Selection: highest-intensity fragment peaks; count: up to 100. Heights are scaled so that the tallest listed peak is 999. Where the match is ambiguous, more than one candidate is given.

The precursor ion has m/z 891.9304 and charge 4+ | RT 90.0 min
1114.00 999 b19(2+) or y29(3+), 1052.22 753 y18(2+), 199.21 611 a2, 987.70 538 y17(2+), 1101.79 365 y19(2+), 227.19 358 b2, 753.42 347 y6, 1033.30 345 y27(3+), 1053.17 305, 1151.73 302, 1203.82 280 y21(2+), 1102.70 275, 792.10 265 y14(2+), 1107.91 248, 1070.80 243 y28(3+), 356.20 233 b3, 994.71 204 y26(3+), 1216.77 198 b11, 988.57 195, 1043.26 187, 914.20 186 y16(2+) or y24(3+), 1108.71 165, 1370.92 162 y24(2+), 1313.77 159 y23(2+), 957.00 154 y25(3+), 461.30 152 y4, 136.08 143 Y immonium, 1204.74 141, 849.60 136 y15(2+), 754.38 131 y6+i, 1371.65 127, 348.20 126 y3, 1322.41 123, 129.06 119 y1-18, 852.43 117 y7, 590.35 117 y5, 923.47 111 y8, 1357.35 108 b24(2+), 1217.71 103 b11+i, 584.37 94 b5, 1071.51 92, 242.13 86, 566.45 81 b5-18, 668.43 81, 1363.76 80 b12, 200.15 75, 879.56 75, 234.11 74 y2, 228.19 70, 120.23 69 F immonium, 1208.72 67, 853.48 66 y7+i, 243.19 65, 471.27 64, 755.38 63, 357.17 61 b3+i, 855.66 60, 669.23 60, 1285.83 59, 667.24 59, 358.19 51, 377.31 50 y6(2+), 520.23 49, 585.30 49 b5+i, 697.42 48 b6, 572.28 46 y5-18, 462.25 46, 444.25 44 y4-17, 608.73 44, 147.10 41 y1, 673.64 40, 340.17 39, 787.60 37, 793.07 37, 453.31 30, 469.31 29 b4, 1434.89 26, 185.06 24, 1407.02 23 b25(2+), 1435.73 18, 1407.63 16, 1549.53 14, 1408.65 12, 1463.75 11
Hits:
1) LLEIDLKNGYGFVEFEDSRDADDAVYELNSK | 0.99
Modified residues: none; Theoretical neutral mass: 3563.6944 Da; Explained intensity: 71%; Bond coverage: 22 of 30; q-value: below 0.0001; Taxon: Mus musculus; Precursor neutral mass: 3563.692 Da; Stretches of unproven order: G9-Y10, F15-E16, S18-D23

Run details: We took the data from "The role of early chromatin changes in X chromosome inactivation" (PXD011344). The sample was taken from Mus musculus. Conditions of this sample: strain: TX1072 female embryonic stem cell line or derived clone; material: embryonic stem cell nuclear extract; extract: anti-FLAG immunoprecipitation, on-bead digest. The proteins underwent trypsin digestion. Fragmentation by HCD; spectra measured on Orbitrap Fusion. Fragments were measured at unit resolution, so match them within 0.5 m/z.